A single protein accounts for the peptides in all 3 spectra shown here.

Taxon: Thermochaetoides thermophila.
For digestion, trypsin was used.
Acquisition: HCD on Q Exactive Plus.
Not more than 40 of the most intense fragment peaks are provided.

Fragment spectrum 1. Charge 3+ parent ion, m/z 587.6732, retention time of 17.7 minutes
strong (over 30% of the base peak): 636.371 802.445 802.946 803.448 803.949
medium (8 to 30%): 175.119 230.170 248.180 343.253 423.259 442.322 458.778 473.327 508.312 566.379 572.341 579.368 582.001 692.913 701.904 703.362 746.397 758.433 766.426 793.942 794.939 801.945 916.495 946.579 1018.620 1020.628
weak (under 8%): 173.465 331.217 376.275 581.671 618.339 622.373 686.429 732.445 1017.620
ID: (+229.16)-EK(+229.16)EAVQQIMAR
Confidence: secure, 99%
Annotation: b7++ at 636.371, intact tag at 230.170, b6++ at 572.341, b8++ at 692.913, y1 at 175.119, b5++ at 508.312, b3++ at 423.259, b4++ at 458.778, prec-NH3+++ at 582.001, y6 at 746.397, y8 at 916.495, b9++ at 758.433, y10++ at 701.904, y5 at 618.339, a1 at 331.217, prec-H2O+++ at 581.671

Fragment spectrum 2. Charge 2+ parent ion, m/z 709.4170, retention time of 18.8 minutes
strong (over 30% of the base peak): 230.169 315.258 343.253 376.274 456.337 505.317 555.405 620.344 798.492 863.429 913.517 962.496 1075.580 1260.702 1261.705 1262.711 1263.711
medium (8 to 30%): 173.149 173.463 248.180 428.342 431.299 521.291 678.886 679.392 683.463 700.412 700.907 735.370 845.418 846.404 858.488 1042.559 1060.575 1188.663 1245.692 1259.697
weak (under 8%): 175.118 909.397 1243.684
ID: (+229.16)-LIVQDDEK(+229.16)
Confidence: secure, 99%
Annotation: intact tag at 230.169, b1 at 343.253, y6 at 962.496, b2 at 456.337, y2 at 505.317, y7 at 1075.580, y3 at 620.344, b6 at 913.517, y5 at 863.429, y1 at 376.274, b3 at 555.405, b5 at 798.492, a1 at 315.258, y4 at 735.370, prec-NH3++ at 700.907, b4 at 683.463, b7 at 1042.559, prec-H2O++ at 700.412, a2 at 428.342, y5-NH3 at 846.404, y5-H2O at 845.418

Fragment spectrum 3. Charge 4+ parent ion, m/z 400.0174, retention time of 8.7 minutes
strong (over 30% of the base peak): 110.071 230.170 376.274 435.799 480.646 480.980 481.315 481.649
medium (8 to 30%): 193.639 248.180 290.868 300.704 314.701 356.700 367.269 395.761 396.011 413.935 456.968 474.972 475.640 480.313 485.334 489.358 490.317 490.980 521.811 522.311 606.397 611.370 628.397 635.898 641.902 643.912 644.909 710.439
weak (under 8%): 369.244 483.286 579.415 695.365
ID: (+229.16)-RLEVHK(+229.16)K(+229.16)
Confidence: secure, 99%
Annotation: intact tag at 230.170, y1 at 376.274, y3++ at 435.799, H immonium at 110.071, y2++ at 367.269, b3-NH3 at 611.370, prec-NH3++++ at 395.761, b3++ at 314.701, prec-NH3++++ 13C at 396.011, y4++ at 485.334, b4-NH3 at 710.439, b3 at 628.397, y3+++ at 290.868, b1++ at 193.639, y6++ at 606.397

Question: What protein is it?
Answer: Ribosome recycling factor domain-containing protein (CTHT_0057350, G0SCI5, Chaetomium thermophilum).

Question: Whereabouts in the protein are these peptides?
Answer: RLEVHKK (239-245), LIVQDDEK (251-258), EKEAVQQIMAR (279-289).

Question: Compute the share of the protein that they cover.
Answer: The sequence coverage is 26 of 292 residues, equal to 9%.